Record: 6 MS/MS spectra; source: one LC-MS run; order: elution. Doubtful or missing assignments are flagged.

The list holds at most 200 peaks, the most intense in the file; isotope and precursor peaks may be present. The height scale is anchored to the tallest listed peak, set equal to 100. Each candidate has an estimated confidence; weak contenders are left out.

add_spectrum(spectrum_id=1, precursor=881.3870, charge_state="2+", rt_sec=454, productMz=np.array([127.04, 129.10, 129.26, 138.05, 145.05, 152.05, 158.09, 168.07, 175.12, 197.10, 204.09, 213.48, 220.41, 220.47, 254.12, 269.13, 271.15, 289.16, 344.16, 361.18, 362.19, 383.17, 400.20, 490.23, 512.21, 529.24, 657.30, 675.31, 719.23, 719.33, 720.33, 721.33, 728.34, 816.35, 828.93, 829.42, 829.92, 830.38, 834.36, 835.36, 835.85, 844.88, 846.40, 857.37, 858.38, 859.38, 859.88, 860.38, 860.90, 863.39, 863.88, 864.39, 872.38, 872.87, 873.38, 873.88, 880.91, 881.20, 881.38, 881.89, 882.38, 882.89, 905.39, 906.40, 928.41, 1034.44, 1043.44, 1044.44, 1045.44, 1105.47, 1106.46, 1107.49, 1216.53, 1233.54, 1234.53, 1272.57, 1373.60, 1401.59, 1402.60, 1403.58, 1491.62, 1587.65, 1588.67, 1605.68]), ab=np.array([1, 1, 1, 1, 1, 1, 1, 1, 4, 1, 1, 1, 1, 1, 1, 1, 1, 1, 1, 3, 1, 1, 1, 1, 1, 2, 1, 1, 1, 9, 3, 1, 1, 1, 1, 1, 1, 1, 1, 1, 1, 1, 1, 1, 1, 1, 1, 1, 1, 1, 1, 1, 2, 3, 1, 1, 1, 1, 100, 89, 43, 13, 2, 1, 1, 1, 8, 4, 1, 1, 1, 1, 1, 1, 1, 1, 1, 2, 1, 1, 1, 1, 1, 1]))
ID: [Carbamidomethyl]-GREEQAEADGTAEGER (75%); alternatively something unlisted (25%)
Matched peaks:
- p^2+, 881.38
- p^2+ M+1, 881.89
- p^2+ M+2, 882.38
- p^2+ M+3, 882.89
- y7, 719.33
- b9, 1043.44
- y1, 175.12
- b9 M+1, 1044.44
- y3, 361.18
- y7 M+1, 720.33
- p-17^2+, 872.87
- b13, 1401.59
- p-18^2+, 872.38
- b4, 529.24
- y9, 905.39
- b7, 857.37
- p-17^2+ M+1, 873.38
- p-17^2+ M+2, 873.88
- b15, 1587.65
- y12, 1233.54
- y10, 1034.44
- y7 M+2, 721.33
- y8, 834.36
- b15 M+1, 1588.67
- b13 M+1, 1402.60
- y11, 1105.47
- y14, 1491.62
- y3-17, 344.16
- y9 M+1, 906.40
- b7 M+1, 858.38
- y4, 490.23
- b9 M+2, 1045.44
- b4-17, 512.21
- y3 M+1, 362.19
- b2-17, 254.12
- b8, 928.41
- y1-17, 158.09
- a13, 1373.60
- y8-18, 816.35
- b3, 400.20
- b2, 271.15
- b3-17, 383.17

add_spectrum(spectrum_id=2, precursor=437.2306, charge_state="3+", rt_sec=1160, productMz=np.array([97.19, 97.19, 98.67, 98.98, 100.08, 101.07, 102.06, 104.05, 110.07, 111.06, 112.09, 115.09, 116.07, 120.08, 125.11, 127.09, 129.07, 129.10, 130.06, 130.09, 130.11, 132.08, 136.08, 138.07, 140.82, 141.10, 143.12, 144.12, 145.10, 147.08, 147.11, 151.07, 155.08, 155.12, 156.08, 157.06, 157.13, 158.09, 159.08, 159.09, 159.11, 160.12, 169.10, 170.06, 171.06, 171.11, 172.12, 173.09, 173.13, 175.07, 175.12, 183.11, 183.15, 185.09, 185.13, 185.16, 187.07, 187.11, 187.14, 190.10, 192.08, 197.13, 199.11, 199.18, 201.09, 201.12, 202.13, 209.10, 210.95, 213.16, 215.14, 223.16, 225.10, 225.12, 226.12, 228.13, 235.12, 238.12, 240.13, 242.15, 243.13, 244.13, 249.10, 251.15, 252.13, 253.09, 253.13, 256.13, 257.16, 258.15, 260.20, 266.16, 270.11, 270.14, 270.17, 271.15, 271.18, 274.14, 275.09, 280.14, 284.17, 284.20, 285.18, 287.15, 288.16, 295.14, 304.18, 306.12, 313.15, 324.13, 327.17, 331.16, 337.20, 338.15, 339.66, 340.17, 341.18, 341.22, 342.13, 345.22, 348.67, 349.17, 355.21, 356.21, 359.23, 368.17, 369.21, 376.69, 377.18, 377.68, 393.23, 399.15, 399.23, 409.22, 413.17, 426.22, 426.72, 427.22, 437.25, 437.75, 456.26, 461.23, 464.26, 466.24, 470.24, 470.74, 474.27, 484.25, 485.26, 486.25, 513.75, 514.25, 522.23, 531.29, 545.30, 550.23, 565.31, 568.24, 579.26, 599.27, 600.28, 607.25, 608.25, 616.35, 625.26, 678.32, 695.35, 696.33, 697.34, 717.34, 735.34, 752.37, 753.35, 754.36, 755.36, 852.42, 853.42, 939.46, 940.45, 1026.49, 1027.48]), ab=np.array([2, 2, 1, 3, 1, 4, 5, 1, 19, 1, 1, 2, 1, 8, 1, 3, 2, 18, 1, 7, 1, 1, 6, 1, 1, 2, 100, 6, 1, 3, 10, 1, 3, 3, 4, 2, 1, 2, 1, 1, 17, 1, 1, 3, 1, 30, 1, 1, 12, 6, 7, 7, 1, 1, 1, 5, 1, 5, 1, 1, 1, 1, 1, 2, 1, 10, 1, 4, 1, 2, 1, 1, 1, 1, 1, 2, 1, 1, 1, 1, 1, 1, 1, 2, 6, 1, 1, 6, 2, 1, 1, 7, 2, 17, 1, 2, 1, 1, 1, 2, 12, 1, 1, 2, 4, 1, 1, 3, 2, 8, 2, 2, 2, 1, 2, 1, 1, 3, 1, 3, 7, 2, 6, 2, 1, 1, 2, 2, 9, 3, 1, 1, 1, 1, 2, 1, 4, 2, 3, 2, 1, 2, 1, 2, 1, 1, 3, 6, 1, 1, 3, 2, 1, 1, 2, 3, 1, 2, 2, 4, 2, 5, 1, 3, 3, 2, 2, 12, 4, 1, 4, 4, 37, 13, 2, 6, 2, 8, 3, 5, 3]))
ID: AVLSSVGPN[Deamidated]EAHK (99%)
Mods: deamidation on N9
Matched intensity: 73%
Bond coverage: 10 of 12
Matched peaks:
- a2, 143.12
- y7, 753.35
- b2, 171.11
- immonium H, 110.07
- y1-18, 129.10
- internal-SV-28, 159.11
- internal-LSS-18, 270.14
- y7 M+1, 754.36
- y6, 696.33
- y2, 284.17
- internal-LS-28, 173.13
- y1, 147.11
- internal-LS, 201.12
- y7^2+, 377.18
- y9, 939.46
- internal-LS-18, 183.11
- y1-17, 130.09
- y2-18, 266.16
- y6^2+, 348.67
- y3, 355.21
- internal-SS, 175.07
- internal-SSV-18, 256.13
- a2 M+1, 144.12
- y8, 852.42
- y4, 484.25
- immonium E, 102.06
- y10, 1026.49
- internal-SV, 187.11
- internal-VL-28, 185.16
- y6 M+1, 697.34
- internal-AH, 209.10
- y8^2+, 426.72
- internal-LSS, 288.16
- y7-18, 735.34
- y7^2+ M+1, 377.68
- internal-SS-28, 147.08
- internal-GP-28, 127.09
- y9 M+1, 940.45
- internal-GP, 155.08
- y10^2+, 513.75
- internal-PN[Deamidated]EAH, 550.23
- y6-18^2+, 339.66
- internal-VL, 213.16
- y8 M+1, 853.42
- internal-SS-18, 157.06
- y10^2+ M+1, 514.25
- y8^2+ M+1, 427.22
- y6-18, 678.32
- internal-GPN[Deamidated], 270.11
- internal-SSVG, 331.16
- y3 M+1, 356.21
- internal-PN[Deamidated]EA, 413.17
- y7 M+2, 755.36
- internal-LSS-18 M+1, 271.15
- y9-18^2+, 461.23
- y4-18, 466.24
- y6^2+ M+1, 349.17
- y3-18, 337.20
- internal-EAH, 338.15
- y1-18 M+1, 130.11
- internal-SSV, 274.14
- b2 M+1, 172.12
- internal-EA, 201.09
- y6-18^2+ M+1, 340.17
- y9^2+, 470.24
- y9^2+ M+1, 470.74
- b3, 284.20
- internal-GPN[Deamidated]E, 399.15
- internal-LS M+1, 202.13
- internal-SVG, 244.13
- y4 M+1, 485.26
- internal-SVGP, 341.18
- internal-EA-28, 173.09
- internal-SV-28 M+1, 160.12
- internal-SVG-18, 226.12
- y2 M+1, 285.18
- internal-PN[Deamidated]E, 342.13
- internal-SV-18, 169.10
- y7-18^2+, 368.17

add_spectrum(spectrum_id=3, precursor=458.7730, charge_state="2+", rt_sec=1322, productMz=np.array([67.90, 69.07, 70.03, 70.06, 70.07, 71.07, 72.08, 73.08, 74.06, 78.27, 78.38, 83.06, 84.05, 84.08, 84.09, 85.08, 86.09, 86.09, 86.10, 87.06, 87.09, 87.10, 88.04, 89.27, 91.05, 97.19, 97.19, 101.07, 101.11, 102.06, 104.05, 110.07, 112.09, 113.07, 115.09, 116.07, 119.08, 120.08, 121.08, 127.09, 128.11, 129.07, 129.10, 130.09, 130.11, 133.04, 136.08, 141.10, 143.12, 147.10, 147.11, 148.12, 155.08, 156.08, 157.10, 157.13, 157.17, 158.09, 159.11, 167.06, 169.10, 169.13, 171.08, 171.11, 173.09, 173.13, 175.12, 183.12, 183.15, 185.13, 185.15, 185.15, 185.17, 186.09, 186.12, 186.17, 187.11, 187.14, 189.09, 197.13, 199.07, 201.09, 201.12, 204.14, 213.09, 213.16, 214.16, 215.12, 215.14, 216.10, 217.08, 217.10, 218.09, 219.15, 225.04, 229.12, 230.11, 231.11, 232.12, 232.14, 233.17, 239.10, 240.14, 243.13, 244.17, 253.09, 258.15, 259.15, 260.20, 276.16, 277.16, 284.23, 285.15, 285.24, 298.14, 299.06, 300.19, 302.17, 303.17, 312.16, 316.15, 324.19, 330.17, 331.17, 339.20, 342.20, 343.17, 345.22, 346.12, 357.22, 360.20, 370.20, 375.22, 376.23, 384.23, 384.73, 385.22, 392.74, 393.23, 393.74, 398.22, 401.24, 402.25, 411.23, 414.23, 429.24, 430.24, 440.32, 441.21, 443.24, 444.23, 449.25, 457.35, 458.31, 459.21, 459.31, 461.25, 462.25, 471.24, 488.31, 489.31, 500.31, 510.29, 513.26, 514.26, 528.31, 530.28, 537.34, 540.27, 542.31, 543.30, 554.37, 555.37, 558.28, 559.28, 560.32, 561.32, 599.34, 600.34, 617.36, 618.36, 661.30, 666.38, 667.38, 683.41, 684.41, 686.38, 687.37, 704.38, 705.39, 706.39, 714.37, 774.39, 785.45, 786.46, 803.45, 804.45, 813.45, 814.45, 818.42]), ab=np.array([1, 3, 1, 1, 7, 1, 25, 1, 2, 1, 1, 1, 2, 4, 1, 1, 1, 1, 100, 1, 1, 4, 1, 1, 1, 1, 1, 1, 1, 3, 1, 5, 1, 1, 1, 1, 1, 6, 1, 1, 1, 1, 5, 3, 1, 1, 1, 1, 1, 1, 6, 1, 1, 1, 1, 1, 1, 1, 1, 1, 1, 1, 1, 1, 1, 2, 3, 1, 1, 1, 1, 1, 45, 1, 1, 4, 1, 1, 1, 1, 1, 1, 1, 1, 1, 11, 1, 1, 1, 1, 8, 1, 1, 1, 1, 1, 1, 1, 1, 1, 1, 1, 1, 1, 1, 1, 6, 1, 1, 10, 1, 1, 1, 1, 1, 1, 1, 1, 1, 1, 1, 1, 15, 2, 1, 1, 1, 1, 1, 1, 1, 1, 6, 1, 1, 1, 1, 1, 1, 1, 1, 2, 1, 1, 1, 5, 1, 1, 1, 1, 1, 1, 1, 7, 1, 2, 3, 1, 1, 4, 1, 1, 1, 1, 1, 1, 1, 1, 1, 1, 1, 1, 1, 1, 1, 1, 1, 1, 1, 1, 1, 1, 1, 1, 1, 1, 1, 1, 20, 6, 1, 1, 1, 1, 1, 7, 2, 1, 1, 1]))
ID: no reliable match

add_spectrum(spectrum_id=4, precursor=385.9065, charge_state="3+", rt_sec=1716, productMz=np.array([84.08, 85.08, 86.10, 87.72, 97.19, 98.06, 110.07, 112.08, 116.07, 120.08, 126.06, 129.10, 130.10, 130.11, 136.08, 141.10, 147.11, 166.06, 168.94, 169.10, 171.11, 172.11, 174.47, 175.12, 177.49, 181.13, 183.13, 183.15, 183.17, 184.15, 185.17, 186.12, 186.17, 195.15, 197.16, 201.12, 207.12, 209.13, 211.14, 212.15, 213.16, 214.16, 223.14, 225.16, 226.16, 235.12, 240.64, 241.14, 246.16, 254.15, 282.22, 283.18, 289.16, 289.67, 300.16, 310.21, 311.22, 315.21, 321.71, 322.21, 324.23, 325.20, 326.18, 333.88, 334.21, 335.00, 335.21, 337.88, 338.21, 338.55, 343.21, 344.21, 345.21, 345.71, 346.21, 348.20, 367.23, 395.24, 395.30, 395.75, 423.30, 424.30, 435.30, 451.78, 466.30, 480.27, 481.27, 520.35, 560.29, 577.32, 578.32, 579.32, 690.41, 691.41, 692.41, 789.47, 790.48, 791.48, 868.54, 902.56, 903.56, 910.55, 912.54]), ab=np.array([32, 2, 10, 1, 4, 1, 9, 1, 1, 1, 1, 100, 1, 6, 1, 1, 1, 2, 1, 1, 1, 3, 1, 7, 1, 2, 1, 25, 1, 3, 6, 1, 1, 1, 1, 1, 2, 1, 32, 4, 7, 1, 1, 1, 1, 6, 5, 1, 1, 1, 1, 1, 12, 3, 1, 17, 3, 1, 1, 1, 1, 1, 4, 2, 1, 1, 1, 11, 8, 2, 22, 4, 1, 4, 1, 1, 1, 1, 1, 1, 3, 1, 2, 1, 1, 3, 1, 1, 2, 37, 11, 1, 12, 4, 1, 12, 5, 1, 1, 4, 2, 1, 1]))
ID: [Carbamidomethyl]-VPLVLPHPAR (75%); alternatively something unlisted (25%)
Matched peaks:
- a1, 129.10
- y5, 577.32
- internal-PL, 211.14
- internal-PL-28, 183.15
- y3, 343.21
- internal-PLV, 310.21
- y7, 789.47
- y5^2+, 289.16
- y6, 690.41
- y5 M+1, 578.32
- immonium L/I, 86.10
- immonium H, 110.07
- y1, 175.12
- internal-LV, 213.16
- internal-LV-28, 185.17
- internal-PH, 235.12
- a1 M+1, 130.11
- y4^2+, 240.64
- y7 M+1, 790.48
- y6 M+1, 691.41
- internal-PL M+1, 212.15
- y3-17, 326.18
- y6^2+, 345.71
- y3 M+1, 344.21
- y8, 902.56
- internal-PL-28 M+1, 184.15
- y4, 480.27
- internal-PLV M+1, 311.22
- y5^2+ M+1, 289.67
- internal-PLVL, 423.30
- y3^2+, 172.11
- internal-PH-28, 207.12
- y9^3+, 333.88
- y5-17, 560.29
- y8 M+1, 903.56
- y4^2+ M+1, 241.14
- y5 M+2, 579.32
- b4, 466.30
- internal-LV M+1, 214.16
- y9^3+ M+1, 334.21
- y7 M+2, 791.48
- y3-18, 325.20
- y2, 246.16
- b3, 367.23
- internal-PLVLP, 520.35
- internal-LPH, 348.20
- y8^2+, 451.78
- a2, 226.16
- y7^2+, 395.24
- y4 M+1, 481.27
- internal-PA-28, 141.10
- y6^2+ M+1, 346.21
- y6 M+2, 692.41
- y3 M+2, 345.21
- internal-PLVL M+1, 424.30
- b2, 254.15
- b8, 910.55
- internal-LV-28 M+1, 186.17
- internal-PA, 169.10

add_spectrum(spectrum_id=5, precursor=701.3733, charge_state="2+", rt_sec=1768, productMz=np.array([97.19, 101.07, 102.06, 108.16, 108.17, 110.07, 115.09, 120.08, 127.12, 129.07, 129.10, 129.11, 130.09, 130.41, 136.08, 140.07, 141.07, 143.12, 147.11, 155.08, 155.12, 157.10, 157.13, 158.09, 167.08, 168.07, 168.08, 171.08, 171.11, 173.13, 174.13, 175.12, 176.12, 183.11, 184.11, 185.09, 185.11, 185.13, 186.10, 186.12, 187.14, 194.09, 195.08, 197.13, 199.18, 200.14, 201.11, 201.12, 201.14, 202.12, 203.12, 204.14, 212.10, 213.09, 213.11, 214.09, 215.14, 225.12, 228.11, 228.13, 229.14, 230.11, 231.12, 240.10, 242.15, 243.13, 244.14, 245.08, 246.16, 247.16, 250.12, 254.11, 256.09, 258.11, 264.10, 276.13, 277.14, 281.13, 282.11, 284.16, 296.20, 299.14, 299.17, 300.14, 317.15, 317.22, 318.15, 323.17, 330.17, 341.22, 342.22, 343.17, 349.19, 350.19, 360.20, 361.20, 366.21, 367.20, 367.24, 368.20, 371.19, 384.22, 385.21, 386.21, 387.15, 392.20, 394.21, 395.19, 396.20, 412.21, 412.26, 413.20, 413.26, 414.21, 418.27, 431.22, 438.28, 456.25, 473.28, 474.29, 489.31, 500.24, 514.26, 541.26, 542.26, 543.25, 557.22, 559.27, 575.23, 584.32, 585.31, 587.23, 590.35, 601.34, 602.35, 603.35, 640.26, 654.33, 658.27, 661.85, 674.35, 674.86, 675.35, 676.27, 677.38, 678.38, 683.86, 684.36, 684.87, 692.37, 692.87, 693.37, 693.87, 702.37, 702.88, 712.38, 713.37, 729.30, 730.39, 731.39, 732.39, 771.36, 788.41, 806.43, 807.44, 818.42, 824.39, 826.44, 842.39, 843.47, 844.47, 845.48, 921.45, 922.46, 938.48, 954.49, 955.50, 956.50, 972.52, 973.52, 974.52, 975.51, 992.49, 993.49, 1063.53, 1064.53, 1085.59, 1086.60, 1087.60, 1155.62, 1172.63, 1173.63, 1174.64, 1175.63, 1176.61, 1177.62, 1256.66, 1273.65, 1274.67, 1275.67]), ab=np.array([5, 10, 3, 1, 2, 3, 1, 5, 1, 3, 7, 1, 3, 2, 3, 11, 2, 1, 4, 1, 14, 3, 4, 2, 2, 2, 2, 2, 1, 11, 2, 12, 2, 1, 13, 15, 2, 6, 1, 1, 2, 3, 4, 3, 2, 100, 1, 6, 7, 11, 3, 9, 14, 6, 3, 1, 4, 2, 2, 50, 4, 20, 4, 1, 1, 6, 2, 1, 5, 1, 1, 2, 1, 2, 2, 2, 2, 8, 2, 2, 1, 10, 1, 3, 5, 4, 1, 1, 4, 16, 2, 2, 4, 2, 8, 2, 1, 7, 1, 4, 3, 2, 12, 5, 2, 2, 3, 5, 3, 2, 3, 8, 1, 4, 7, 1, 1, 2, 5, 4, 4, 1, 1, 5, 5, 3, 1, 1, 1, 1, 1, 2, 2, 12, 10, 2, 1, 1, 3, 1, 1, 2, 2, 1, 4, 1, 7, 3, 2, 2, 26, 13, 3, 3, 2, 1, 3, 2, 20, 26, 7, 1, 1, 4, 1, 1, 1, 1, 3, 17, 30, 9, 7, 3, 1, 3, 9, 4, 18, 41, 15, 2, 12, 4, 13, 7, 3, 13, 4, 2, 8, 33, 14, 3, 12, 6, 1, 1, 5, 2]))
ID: [Carbamidomethyl]-ATSIEIEQLNAR (70%); alternatively something unlisted (30%)
Matched peaks:
- y6, 730.39
- b2, 230.11
- y8, 972.52
- y7, 843.47
- b2-18, 212.10
- y1, 175.12
- y5, 601.34
- a2, 202.12
- b3-18, 299.14
- a1, 101.07
- y5 M+1, 602.35
- y10, 1172.63
- y3, 360.20
- y4, 473.28
- y2, 246.16
- b5-18, 541.26
- b3, 317.15
- internal-SIE, 330.17
- b2 M+1, 231.12
- internal-IEQ, 371.19
- immonium E, 102.06
- b1, 129.07
- a2 M+1, 203.12
- b3-18 M+1, 300.14
- y6-17, 713.37
- b2-18 M+1, 213.11
- y4-17, 456.25
- y3-17, 343.17
- y3 M+1, 361.20
- y1-17, 158.09
- y1 M+1, 176.12
- y5 M+2, 603.35
- p-18^2+, 692.37
- y6-18, 712.38
- y5-17, 584.32
- internal-EIEQ, 500.24
- y7-17, 826.44
- internal-TSIE, 431.22
- y11-17, 1256.66
- b5, 559.27
- b3 M+1, 318.15
- y2 M+1, 247.16

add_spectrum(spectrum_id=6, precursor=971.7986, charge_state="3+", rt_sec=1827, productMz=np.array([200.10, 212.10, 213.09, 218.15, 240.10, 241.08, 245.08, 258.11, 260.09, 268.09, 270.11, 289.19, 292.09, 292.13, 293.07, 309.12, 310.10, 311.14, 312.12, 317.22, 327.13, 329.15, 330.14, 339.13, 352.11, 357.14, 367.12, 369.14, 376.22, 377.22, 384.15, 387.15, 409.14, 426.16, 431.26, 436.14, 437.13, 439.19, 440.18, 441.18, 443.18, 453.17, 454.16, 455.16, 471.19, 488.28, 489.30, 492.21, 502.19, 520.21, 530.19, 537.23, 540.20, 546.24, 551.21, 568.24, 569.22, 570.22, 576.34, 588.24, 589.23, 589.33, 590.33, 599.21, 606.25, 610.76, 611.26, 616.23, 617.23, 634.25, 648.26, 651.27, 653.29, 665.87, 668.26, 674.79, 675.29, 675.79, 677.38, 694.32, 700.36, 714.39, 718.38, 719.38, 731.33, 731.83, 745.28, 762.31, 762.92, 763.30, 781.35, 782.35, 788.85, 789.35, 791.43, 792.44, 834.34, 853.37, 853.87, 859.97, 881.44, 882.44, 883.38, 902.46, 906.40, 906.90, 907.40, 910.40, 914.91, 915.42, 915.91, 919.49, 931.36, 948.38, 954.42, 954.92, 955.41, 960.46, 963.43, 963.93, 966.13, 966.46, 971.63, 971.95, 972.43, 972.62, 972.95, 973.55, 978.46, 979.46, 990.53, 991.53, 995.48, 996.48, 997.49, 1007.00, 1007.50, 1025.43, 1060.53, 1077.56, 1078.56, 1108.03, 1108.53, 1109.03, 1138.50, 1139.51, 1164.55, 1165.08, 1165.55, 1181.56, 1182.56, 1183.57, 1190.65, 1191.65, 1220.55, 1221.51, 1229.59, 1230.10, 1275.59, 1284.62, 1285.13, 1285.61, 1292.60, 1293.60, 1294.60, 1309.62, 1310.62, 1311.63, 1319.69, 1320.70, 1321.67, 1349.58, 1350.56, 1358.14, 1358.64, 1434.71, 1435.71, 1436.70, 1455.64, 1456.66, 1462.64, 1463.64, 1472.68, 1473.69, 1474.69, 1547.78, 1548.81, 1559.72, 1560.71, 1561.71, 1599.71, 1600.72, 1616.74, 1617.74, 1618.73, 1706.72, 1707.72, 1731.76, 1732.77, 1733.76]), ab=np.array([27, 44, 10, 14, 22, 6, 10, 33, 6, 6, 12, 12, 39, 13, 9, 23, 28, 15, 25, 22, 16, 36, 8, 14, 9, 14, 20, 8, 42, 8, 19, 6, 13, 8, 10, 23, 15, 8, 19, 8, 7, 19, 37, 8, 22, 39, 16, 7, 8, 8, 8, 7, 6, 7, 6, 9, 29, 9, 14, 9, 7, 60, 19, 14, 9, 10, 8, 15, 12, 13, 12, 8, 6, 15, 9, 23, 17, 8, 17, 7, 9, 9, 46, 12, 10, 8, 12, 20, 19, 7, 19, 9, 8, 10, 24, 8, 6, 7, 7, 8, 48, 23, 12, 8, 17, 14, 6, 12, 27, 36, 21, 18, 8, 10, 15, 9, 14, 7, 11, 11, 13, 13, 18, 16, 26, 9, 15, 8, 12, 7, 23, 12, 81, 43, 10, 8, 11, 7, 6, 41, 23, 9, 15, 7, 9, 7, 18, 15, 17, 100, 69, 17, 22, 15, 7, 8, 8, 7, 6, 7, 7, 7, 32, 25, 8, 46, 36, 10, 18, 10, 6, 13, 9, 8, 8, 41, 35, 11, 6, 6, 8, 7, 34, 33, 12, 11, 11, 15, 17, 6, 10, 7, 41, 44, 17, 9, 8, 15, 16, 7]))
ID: QAEQELSDAHEQLN[Deamidated]ELSAQNTSISAAK (98%)
Mods: deamidation on N14
Matched intensity: 28%
Bond coverage: 17 of 26
Matched peaks:
- y4, 376.22
- y11, 1077.56
- y14, 1434.71
- b3, 329.15
- y14 M+1, 1435.71
- b5-17, 569.22
- b2, 200.10
- b3-17, 312.12
- y8, 791.43
- b12-18^2+, 674.79
- y11 M+1, 1078.56
- y10, 990.53
- y12, 1190.65
- internal-DAHE, 453.17
- b4-17, 440.18
- y9, 919.49
- y13, 1319.69
- y7, 677.38
- b12-18^2+ M+1, 675.29
- b9-18, 954.42
- y21^2+ M+1, 1108.53
- y12 M+1, 1191.65
- b3-18, 311.14
- y2, 218.15
- b9-17, 955.41
- y6, 576.34
- y10 M+1, 991.53
- b8-18, 883.38
- b16-17^2+, 910.40
- y3, 289.19
- y15, 1547.78
- y19^2+ M+1, 1007.50
- b14-17^2+, 789.35
- b11-18^2+, 610.76
- y13 M+1, 1320.70
- b13-18^2+, 731.33
- b5-17 M+1, 570.22
- y21^2+, 1108.03
- b5-18, 568.24
- b15-17, 1706.72
- internal-EQE-18, 369.14
- b11-18^2+ M+1, 611.26
- b13-18^2+ M+1, 731.83
- b11-17, 1221.51
- b4-18, 439.19
- y19^2+, 1007.00
- y4 M+1, 377.22
- b14-18^2+, 788.85
- b12-18^2+ M+2, 675.79
- b13-17, 1462.64
- y9-17, 902.46
- y8 M+1, 792.44
- b15-17 M+1, 1707.72
- b15-18^2+, 853.37
- b10-18^2+, 546.24
- y21^2+ M+2, 1109.03
- b15-18^2+ M+1, 853.87
- y24-17^2+, 1284.62
- b13-17 M+1, 1463.64
- y24-17^2+ M+1, 1285.13
- y11-17, 1060.53
- internal-EQE, 387.15

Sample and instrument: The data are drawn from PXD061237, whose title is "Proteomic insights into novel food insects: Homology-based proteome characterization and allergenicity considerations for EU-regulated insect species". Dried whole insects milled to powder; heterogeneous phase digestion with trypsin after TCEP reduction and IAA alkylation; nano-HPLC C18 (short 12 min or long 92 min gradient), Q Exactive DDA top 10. Sample details: material: dried whole insect powder. Peptides were generated by digestion with trypsin. MS instrument: Q Exactive HF.